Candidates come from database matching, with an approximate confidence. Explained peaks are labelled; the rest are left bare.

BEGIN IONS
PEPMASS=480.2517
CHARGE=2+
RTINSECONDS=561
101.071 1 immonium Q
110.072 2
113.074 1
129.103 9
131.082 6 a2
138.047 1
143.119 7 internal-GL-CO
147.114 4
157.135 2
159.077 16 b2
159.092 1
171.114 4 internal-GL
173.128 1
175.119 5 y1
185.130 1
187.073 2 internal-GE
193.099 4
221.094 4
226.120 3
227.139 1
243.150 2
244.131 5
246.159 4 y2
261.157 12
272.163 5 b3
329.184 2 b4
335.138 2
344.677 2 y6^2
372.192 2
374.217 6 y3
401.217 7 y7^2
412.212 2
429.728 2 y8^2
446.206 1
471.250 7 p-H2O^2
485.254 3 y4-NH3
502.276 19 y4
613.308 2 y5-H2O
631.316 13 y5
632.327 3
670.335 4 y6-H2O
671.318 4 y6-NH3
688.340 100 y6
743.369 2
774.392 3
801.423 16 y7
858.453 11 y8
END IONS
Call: TGLGEQQAR (0.99)
Modifications: none
Chemical formula: C38H66N14O15
Calculated mass: 958.4832 Da
Matched intensity: 78%
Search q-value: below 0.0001
Measured neutral mass: 958.489 Da

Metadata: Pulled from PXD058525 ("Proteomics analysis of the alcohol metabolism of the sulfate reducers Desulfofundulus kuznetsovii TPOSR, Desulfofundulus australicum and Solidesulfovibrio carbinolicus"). The sample: material: cells; genotype: wild type; treatment: electron donor: methanol; dose: 20 mM; medium: sulfate basal medium with cobalt and vitamin B12; time: mid-exponential phase. Protease used: trypsin. Measured on Orbitrap Exploris 480 (HCD).